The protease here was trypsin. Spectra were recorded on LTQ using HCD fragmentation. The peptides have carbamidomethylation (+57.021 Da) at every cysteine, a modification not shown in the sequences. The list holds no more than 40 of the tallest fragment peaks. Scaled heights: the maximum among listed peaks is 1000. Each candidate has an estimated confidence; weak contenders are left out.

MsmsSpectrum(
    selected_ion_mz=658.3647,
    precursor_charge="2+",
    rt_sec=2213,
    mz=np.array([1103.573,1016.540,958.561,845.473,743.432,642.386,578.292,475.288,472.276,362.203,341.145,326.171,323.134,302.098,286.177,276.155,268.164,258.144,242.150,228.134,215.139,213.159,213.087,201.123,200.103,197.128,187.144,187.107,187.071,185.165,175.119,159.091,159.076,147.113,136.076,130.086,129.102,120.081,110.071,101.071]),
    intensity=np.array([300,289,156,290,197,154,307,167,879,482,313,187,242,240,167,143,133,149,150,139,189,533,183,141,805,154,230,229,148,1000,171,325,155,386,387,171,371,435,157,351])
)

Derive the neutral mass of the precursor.
1314.715 Da = 2 × (m/z − 1.00728).

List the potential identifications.
* IVSSWTGIPVEK (prob. 99%)

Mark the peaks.
  147.113 y1
  276.155 y2
  472.276 y4
  642.386 y6
  743.432 y7
  1016.540 y9
  1103.573 y10
  213.159 b2
  129.102 y1-H2O
  130.086 y1-NH3
  258.144 y2-H2O
  185.165 a2
  268.164 int GIP
  326.171 int PVE
  159.091 imm W

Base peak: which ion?
m/z: 185.165 | Ion: a2 | Description: the first 2 residues (IV), charge 1+, minus CO

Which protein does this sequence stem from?
Chaperone protein ClpC1, chloroplastic (CLPC1, Q9FI56), residues 579 to 590.

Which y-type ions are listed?
y1, y2, y4, y6, y7, y9 and y10.